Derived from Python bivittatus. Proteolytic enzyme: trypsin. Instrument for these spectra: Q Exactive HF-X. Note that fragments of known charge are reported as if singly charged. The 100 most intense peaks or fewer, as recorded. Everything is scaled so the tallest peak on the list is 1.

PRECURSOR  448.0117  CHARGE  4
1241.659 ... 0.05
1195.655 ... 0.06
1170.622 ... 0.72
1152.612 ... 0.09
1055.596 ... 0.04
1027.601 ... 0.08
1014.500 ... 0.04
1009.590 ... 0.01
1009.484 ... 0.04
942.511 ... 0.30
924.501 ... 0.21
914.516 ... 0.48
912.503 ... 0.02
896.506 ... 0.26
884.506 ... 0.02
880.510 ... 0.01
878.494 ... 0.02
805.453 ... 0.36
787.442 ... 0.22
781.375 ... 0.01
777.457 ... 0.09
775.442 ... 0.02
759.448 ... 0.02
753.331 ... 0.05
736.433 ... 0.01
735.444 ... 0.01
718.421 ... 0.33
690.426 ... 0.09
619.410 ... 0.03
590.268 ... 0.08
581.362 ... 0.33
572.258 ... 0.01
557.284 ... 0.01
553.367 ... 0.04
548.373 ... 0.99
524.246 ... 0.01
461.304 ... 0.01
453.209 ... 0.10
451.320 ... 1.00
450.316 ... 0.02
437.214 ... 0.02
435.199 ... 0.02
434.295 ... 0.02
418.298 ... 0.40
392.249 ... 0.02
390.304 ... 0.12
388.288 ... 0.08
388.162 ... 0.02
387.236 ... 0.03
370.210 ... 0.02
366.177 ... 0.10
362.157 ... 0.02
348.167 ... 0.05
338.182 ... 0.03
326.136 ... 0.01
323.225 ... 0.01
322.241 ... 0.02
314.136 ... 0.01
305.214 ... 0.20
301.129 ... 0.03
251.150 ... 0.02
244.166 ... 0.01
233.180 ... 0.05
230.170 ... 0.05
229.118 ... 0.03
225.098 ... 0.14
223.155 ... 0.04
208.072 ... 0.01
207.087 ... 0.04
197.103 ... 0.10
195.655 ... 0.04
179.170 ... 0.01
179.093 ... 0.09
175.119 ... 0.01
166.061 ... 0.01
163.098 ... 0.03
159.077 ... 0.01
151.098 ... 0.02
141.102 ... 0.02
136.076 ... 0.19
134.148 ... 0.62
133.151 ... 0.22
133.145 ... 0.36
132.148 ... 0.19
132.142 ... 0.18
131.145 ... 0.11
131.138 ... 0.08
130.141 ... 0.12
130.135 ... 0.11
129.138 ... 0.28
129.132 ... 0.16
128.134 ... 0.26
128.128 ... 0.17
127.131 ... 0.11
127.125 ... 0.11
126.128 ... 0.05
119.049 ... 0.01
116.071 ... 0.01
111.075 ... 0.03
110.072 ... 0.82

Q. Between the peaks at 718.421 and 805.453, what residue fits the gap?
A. A residue mass of 87.032, that of serine (S), matches the observed gap of 87.032.

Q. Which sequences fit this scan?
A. [TMTpro]-IYHSHIDAPK[TMTpro]
Probability correct: 99%
Could also be: none found

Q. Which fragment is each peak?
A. 110.072 immonium H, 111.075 immonium H M+1, 126.128 tag reporter, 127.125 tag reporter, 127.131 tag reporter, 128.128 tag reporter, 128.134 tag reporter, 129.132 tag reporter, 129.138 tag reporter, 130.135 tag reporter, 130.141 tag reporter, 131.138 tag reporter, 131.145 tag reporter, 132.142 tag reporter, 132.148 tag reporter, 133.145 tag reporter, 133.151 tag reporter, 134.148 tag reporter, 136.076 immonium Y, 197.103 HS-CO internal, 207.087 HS-H2O internal, 223.155 HI-CO internal, 225.098 HS internal, 229.118 ID internal, 251.150 HI internal, 301.129 YH internal, 305.214 cleaved tag, 338.182 SHI internal, 362.157 HSH internal, 366.177 HID internal, 388.162 YHS internal, 390.304 a1, 418.298 b1, 434.295 y1-NH3, 437.214 HIDA internal, 451.320 y1, 453.209 SHID internal, 548.373 y2, 553.367 a2, 581.362 b2, 619.410 y3, 690.426 a3, 718.421 b3, 777.457 a4, 787.442 b4-H2O, 805.453 b4, 914.516 a5, 924.501 b5-H2O, 942.511 b5, 1027.601 a6, 1055.596 b6, 1152.612 b7-H2O, 1170.622 b7, 1241.659 b8

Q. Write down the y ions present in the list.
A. y1, y2 and y3.

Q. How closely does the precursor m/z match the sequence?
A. theoretical_mz=448.0118; error=-0.1 ppm.

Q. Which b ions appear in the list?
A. b1, b2, b3, b4, b5, b6, b7 and b8.